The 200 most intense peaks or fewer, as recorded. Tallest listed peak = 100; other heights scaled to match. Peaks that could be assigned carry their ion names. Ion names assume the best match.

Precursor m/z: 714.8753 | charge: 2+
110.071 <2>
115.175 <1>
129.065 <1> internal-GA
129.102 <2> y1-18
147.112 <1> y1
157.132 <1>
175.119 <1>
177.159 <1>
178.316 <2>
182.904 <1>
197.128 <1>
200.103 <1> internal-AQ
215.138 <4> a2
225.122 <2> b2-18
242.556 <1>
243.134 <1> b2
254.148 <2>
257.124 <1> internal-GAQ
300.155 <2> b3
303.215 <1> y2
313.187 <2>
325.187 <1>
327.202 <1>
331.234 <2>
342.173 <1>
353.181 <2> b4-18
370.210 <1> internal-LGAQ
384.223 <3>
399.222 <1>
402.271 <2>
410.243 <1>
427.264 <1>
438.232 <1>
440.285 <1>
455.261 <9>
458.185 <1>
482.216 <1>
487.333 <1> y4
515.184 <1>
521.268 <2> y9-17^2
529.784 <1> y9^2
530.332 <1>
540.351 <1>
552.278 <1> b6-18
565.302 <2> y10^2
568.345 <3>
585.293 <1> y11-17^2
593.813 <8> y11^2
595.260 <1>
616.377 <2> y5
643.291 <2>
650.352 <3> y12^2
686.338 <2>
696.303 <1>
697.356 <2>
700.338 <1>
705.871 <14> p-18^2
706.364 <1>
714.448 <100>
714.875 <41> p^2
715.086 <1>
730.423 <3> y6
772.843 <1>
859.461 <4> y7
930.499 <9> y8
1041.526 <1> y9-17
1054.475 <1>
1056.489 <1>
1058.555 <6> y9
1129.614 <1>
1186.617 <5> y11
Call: ELGAQAENEALRK
Confidence in the match: 0.99
Calculated mass: 1427.7369 Da
Mass error: -0.6 ppm
Backbone bonds with an ion: 11 of 12
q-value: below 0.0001
Order taken from the database: A10-L11

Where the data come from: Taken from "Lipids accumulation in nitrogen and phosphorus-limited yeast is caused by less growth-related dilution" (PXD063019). Species in the dataset: Yarrowia lipolytica and Rhodotorula toruloides. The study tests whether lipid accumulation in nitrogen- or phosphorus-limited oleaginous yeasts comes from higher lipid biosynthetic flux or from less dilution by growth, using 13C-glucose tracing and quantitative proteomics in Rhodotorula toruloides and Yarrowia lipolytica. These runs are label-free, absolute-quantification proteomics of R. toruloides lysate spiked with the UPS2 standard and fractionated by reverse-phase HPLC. Conditions of this sample: strain: IFO0880; material: cells; method: label-free data-dependent acquisition, Orbitrap Fusion Lumos. Proteolytic enzyme: trypsin. Tandem mass spectra were obtained by HCD.